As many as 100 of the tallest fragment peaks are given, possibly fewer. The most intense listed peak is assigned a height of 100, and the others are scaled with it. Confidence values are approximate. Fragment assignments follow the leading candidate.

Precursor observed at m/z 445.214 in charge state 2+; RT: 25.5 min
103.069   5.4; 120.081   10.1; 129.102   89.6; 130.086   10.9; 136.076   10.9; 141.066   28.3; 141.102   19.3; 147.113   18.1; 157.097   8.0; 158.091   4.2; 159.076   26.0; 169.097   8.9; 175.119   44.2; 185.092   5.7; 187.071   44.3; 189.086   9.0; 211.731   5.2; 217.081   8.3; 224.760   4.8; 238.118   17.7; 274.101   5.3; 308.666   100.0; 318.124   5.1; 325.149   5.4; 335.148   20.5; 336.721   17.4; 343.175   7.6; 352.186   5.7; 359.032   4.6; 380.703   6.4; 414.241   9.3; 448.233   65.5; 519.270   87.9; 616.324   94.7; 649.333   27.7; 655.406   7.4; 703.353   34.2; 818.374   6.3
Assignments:
mz,ion
175.12,y1+
335.15,y2+
448.23,y3+
519.27,y4+
616.32,y5+
308.67,y5++
703.35,y6+
352.19,y6++
818.37,y7+
187.07,b2+
274.10,b3+
158.09,y1-NH3+
318.12,y2-NH3+
343.18,y6-H2O++
159.08,a2+
141.10,int(PA-CO)
157.10,int(SP-CO)
169.10,int(PA)
185.09,int(SP)
Potential peptides:
1. ADSPALC[Carbamidomethyl]R | near certain
Mods: carbamidomethylation on C7
Formula: C35H60N12O13S
Calculated monoisotopic mass: 888.4124 Da
Intensity explained: 67%
Protein match: Sphingomyelin phosphodiesterase (SMPD1, P17405)
Residues: 603-610
Protein's organism: Homo sapiens
Measured neutral mass: 888.413 Da
Order not fixed by the main ion series: none

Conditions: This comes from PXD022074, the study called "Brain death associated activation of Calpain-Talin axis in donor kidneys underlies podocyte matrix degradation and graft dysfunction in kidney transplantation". Source species: Homo sapiens. Digestion enzyme: trypsin. Source instrument: Q Exactive HF.